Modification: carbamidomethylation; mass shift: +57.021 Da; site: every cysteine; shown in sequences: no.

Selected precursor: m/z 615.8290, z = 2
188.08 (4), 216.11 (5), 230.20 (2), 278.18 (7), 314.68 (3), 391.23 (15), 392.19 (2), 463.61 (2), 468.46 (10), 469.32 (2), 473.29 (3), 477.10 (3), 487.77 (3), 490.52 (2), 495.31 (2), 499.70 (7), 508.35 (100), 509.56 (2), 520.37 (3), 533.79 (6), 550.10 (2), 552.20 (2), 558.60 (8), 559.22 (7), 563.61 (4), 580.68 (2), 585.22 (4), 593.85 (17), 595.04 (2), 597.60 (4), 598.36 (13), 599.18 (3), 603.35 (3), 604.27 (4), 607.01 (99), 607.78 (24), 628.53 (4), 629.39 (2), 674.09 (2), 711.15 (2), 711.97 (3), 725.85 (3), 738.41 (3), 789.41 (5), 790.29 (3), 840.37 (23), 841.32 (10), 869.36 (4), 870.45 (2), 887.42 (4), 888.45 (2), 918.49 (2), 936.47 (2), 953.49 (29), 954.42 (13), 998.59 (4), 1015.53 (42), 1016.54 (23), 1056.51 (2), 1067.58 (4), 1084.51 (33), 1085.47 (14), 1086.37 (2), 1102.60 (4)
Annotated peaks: 278.18: y(2) +MK, 391.23: y(3) +L, 520.37: y(4) +E, 789.41: y(6) +RL, 918.49: y(7) +E, 1015.53: y(8) +P, 508.35: y(8) 2+, 558.60: y(9) 2+ +T, 216.11: b(2) +NT, 598.36: b(5) +PER, 840.37: b(7) +LE, 953.49: b(8) +L, 1084.51: b(9) +M, 998.59: y(8)-NH3, 936.47: b(8)-NH3, 468.46: b(8)-H2O 2+, 1067.58: b(9)-NH3, 188.08: a(2), 1056.51: a(9), 607.01: p-H2O 2+, 392.19: y(3) iso1, 599.18: b(5) iso1, 790.29: y(6) iso1, 841.32: b(7) iso1, 954.42: b(8) iso1, 1016.54: y(8) iso1, 1085.47: b(9) iso1
Top hit: NTPERLELMK (very strong, 99%)
Modified residues: none
Error: -0.3 ppm
Bonds covered: 9 of 9
Precursor neutral mass: 1229.643 Da
Stretches of unproven order: none

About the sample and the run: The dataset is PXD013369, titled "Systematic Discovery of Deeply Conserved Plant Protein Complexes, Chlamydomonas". The origin of the sample is Chlamydomonas reinhardtii. The sample: run type: fraction series; strain: UTEX 2337 (cell wall-less); material: whole cells; extract: nuclear extract (CelLytic PN kit); method: size exclusion fractionation (BioSep-SEC-s4000), Orbitrap Fusion; fraction: 14. Enzyme used for proteolysis: trypsin. Fragment m/z values are accurate only to about 0.5.